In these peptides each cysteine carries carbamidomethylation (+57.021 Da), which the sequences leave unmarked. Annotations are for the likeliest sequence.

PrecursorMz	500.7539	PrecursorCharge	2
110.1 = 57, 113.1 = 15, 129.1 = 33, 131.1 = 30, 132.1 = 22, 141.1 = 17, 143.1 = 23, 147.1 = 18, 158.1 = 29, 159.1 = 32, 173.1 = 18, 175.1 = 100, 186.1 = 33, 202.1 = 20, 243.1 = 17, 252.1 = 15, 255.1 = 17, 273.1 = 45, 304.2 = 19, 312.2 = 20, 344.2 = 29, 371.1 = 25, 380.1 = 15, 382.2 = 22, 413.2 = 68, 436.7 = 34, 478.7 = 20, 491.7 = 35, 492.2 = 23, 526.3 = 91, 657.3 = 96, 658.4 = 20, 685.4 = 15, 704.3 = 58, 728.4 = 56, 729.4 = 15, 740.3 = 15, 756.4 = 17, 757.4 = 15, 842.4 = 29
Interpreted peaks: 129.1 [y1-H2O]; 147.1 [y1]; 436.7 [y7²⁺]; 491.7 [precursor-H2O²⁺]; 657.3 [b6-H3PO4]; 658.4 [b6-H3PO4 M+1]; 756.4 [b7-H3PO4]
Peptide: QKS[Phospho]MTVVK (possible); or QKSMT[Phospho]VVK (unlikely)
The peaks do not settle the modification site.

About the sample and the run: Sampled organism(s): Oryza sativa. The sample: strain: Zhonghua 11 (japonica); material: seedlings; extract: anti-FLAG immunoprecipitation, in-gel trypsin digest. Mass spectrometer used: LTQ Orbitrap Velos. MS2 resolution: low (0.5 m/z tolerance).